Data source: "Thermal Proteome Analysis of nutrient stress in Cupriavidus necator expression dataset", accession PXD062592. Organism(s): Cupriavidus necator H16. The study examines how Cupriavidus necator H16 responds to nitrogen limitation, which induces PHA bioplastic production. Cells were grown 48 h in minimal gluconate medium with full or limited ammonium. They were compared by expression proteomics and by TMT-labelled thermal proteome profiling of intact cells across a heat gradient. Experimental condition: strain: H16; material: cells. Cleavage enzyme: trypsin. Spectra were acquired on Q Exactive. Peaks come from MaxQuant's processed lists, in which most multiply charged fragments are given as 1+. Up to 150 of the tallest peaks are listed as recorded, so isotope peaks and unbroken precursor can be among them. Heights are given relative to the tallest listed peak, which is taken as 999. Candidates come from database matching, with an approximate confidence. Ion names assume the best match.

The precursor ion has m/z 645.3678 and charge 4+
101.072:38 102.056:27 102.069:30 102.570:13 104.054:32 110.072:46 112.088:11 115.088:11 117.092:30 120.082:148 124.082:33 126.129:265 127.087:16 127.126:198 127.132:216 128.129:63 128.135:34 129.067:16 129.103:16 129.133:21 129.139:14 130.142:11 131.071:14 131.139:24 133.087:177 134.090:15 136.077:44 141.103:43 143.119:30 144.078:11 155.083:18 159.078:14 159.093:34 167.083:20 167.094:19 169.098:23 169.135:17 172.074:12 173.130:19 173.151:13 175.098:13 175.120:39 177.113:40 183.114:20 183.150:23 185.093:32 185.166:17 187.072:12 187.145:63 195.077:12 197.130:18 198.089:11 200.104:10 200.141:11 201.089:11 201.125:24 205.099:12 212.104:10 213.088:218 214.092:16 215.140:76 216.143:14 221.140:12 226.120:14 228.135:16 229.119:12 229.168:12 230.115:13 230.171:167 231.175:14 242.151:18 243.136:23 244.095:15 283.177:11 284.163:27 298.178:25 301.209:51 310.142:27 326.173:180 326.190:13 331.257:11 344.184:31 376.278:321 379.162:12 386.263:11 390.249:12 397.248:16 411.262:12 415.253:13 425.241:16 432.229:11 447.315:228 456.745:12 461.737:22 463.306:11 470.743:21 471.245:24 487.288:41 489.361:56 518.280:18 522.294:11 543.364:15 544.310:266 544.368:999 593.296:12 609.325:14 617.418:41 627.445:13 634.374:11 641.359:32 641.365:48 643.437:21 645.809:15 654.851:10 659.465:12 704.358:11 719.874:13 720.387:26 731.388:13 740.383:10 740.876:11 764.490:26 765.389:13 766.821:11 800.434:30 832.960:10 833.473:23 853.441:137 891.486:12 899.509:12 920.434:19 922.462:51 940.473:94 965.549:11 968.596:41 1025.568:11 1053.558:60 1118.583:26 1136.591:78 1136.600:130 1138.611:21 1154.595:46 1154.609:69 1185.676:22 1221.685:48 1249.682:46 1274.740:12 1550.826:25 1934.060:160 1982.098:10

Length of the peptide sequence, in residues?
Its length is 20 residues.

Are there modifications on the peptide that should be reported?
Yes, it is modified: a TMT 6/10/11-plex tag on the N-terminus and a TMT 6/10/11-plex tag on K20.

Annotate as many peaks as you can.
102.056 (imm. E) | 126.129 (tag reporter) | 127.087 (internal-GP-CO) | 127.126 (tag reporter) | 127.132 (tag reporter) | 128.129 (tag reporter) | 128.135 (tag reporter) | 129.133 (tag reporter) | 129.139 (tag reporter) | 130.142 (tag reporter) | 131.139 (tag reporter) | 141.103 (internal-PA-CO) | 155.083 (internal-GP) | 159.093 (imm. W) | 169.098 (internal-PA) | 169.135 (internal-VP-CO) | 173.130 (internal-SL-CO) | 183.114 (internal-SL-H2O) | 185.093 (internal-PD-CO) | 187.145 (internal-LT-CO) | 197.130 (internal-VP) | 201.125 (internal-SL) | 213.088 (internal-PD) | 214.092 (internal-PD 13C) | 215.140 (internal-LT) | 216.143 (internal-LT 13C) | 229.119 (internal-DL) | 230.171 (whole tag) | 231.175 (whole tag 13C) | 243.136 (internal-IE) | 301.209 (b1) | 310.142 (internal-PPD) | 326.173 (internal-LPD) | 344.184 (internal-TIE) | 376.278 (y1) | 425.241 (internal-PDLV) | 447.315 (y2) | 487.288 (b2) | 522.294 (internal-PDLVP) | 544.310 (b3) | 544.368 (y3) | 641.359 (b4) | 643.437 (y4) | 853.441 (b6) | 922.462 (b7-H2O) | 940.473 (b7) | 968.596 (y7) | 1025.568 (a8) | 1053.558 (b8) | 1136.591 (b9-H2O) | 1154.609 (b9) | 1249.682 (b10-H2O)

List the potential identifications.
[+229.1629]-AWGPPDSLTIETLPDLVPAK[+229.1629] - 0.99

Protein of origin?
NADPH:quinone oxidoreductase (H16_A2377, Q0K949), residues 8 to 27.